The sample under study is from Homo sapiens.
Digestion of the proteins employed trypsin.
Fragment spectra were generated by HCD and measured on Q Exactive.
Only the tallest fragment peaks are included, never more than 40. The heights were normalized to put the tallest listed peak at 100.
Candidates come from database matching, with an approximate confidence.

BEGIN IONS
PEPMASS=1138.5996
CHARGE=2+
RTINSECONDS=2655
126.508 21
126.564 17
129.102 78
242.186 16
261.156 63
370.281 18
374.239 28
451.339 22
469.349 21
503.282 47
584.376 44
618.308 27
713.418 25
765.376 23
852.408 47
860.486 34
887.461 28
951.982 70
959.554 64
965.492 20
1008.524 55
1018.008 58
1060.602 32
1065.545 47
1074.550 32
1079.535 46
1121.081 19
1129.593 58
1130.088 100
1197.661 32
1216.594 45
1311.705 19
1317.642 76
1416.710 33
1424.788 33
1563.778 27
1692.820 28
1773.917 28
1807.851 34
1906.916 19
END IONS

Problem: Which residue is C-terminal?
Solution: The residue is lysine (K).

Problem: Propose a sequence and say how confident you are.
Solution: KIKVDEFVTHNLSFDEINK
Conf.: 99%

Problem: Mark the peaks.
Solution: precursor-NH3++ = 1130.09; y1-H2O = 129.10; y11 = 1317.64; b16++ = 951.98; b8 = 959.55; y2 = 261.16; precursor-H2O++ = 1129.59; y17++ = 1018.01; b17++ = 1008.52; b18++ = 1065.55; y4 = 503.28; y7 = 852.41; y9 = 1079.54; y10 = 1216.59; b5 = 584.38; y15 = 1807.85; b7 = 860.49; y12 = 1416.71; b12 = 1424.79; b10 = 1197.66; y18++ = 1074.55; b9 = 1060.60; b15++ = 887.46; b15 = 1773.92; y3 = 374.24; y14 = 1692.82; y13 = 1563.78; y5 = 618.31; b6 = 713.42; y6 = 765.38; b4-H2O = 451.34; b4 = 469.35; y8 = 965.49; b11 = 1311.71; y16 = 1906.92; b3 = 370.28; b2 = 242.19

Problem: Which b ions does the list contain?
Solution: b2, b3, b4, b5, b6, b7, b8, b9, b10, b11, b12, b15, b16, b17 and b18.

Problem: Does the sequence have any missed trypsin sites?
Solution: Yes, 2; the enzyme did not cut after K1 and K3.